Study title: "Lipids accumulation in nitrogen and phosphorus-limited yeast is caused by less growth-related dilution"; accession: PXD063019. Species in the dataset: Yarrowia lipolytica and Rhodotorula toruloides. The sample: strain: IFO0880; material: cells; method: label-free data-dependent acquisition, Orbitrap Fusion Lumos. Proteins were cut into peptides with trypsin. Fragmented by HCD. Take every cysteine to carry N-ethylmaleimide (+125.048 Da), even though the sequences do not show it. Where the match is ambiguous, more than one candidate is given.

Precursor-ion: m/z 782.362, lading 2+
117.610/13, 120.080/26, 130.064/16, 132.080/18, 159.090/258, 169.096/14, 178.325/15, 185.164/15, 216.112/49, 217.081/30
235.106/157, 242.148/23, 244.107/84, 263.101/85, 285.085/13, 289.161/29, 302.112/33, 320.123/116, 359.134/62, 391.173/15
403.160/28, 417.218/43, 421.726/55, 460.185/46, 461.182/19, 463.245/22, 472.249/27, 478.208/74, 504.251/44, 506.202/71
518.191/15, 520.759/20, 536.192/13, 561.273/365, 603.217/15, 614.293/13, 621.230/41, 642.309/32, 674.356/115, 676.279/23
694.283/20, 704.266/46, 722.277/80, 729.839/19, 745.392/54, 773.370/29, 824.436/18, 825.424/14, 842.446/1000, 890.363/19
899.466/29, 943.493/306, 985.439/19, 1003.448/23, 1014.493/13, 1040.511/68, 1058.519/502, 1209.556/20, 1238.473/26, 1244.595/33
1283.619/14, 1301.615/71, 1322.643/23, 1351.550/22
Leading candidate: DFGWDTPAIGSGAGGR (confidence 0.99)
Modifications: none | Chemical formula: C68H98N20O23 | Matched intensity: 92% | Bond coverage: 11 of 15 | Protein: Chloride channel protein (AAT19DRAFT_14836, A0A2T0A8Z1) | Location: 85-100 | Observed mass: 1562.709 Da
What each peak is: 289.161: y3+, 417.218: y5+, 504.251: y6+, 561.273: y7+, 674.356: y8+, 745.392: y9+, 842.446: y10+, 421.726: y10++, 943.493: y11+, 472.249: y11++, 1058.519: y12+, 1244.595: y13+, 1301.615: y14+, 263.101: b2+, 320.123: b3+, 506.202: b4+, 621.230: b5+, 722.277: b6+, 890.363: b8+, 1003.448: b9+, 824.436: y10-H2O+, 825.424: y10-NH3+, 463.245: y11-H2O++, 1040.511: y12-H2O+, 520.759: y12-H2O++, 614.293: y13-NH3++, 1283.619: y14-H2O+, 642.309: y14-H2O++, 302.112: b3-H2O+, 603.217: b5-H2O+, 704.266: b6-H2O+, 985.439: b9-H2O+, 235.106: a2+, 478.208: a4+, 694.283: a6+, 169.096: internal-PA, 216.112: internal-GW-CO, 217.081: internal-DT, 242.148: internal-AIG, 244.107: internal-GW, 359.134: internal-GWD, 391.173: internal-FGW, 403.160: internal-WDT, 120.080: F immonium, 159.090: W immonium